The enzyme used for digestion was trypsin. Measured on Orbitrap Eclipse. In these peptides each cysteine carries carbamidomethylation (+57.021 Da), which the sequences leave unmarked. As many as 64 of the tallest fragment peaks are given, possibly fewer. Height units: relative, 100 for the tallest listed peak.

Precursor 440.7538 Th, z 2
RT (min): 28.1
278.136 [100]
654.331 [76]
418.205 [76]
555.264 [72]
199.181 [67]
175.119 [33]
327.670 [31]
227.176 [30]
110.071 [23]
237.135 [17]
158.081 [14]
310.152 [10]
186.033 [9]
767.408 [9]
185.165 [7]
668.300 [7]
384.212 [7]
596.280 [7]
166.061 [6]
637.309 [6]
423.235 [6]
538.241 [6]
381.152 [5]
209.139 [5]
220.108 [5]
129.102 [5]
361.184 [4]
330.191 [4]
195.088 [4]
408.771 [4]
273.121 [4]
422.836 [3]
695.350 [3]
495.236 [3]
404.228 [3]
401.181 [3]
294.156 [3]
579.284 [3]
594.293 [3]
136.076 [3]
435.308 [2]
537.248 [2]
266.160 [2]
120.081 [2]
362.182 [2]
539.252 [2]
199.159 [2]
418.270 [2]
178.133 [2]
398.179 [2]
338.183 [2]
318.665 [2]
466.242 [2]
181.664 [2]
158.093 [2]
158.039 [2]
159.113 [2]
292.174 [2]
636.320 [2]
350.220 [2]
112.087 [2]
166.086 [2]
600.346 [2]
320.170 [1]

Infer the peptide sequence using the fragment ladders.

The uncharged mass of the precursor at m/z 440.7538 (2+) is 879.493 Da.

y series | from C-terminus | start H2O + H+ (19.018):
y1 175.119: +156.101 = R
y? 361.184: +186.065 = a gap that may be W, or A + D, or E + G (this step gives no order)
y? 418.205: +57.021 = G
y? 555.264: +137.059 = H
y? 654.331: +99.067 = V
Beyond the last y ion, up to the whole peptide (MH+): 226.17 = tentatively L/I + L/I

The steps fix (226.17 Da)VHG(186.065 Da)R, where a mass stands for residues that they leave open.

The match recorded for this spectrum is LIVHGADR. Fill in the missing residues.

Gap 226.17 -> LI (226.168)
Gap 186.065 -> AD (186.064)
Its calculated mass is 879.493 Da, and the precursor gives 879.493.

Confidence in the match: very high
Annotation: 175.119 = y1 | 361.184 = y3 | 418.205 = y4 | 555.264 = y5 | 278.136 = y5++ | 654.331 = y6 | 327.670 = y6++ | 384.212 = y7++ | 227.176 = b2 | 158.093 = y1-NH3 | 273.121 = y2-NH3 | 401.181 = y4-NH3 | 537.248 = y5-H2O | 538.241 = y5-NH3 | 636.320 = y6-H2O | 637.309 = y6-NH3 | 318.665 = y6-H2O++ | 199.181 = a2 | 195.088 = int(HG) | 209.139 = int(VH-CO) | 237.135 = int(VH) | 294.156 = int(VHG) | 350.220 = int(IVH) | 381.152 = int(HGAD) | 110.071 = H immonium | 112.087 = R-NH3 immonium